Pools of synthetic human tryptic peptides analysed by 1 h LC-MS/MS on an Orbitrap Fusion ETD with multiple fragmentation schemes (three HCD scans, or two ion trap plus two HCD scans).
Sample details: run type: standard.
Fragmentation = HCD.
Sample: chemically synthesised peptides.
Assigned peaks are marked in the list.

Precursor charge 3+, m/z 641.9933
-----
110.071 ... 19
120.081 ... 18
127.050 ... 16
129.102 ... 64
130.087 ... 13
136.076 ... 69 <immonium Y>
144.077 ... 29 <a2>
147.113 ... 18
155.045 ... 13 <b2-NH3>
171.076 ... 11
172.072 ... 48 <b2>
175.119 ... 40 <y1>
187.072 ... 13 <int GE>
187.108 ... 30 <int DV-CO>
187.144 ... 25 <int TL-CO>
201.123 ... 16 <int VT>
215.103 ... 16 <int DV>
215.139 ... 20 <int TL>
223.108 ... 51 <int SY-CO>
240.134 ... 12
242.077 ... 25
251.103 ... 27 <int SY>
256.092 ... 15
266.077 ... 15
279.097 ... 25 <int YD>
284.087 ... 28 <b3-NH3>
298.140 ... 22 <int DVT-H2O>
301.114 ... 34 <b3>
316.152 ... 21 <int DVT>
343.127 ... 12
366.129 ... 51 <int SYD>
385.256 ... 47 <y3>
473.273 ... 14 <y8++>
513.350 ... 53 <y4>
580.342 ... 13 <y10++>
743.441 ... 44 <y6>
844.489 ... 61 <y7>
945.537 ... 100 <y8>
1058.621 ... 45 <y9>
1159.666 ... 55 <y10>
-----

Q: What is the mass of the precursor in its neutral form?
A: 1922.958 Da, found by subtracting 1.00728 from the m/z and multiplying the difference by 3.

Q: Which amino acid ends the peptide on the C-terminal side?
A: Arginine, written R.

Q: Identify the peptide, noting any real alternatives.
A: NGESYDVTLTTTEKPLR (prob. 0.99)

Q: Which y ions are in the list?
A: y1, y3, y4, y6, y7, y8, y9 and y10.

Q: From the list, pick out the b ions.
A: b2 and b3.

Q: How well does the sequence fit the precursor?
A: Calculated m/z: 641.9935; error: -0.2 ppm.

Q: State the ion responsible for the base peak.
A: The ion observed at m/z 945.537 is y8. It represents the last 8 residues (TTTEKPLR), charge 1+.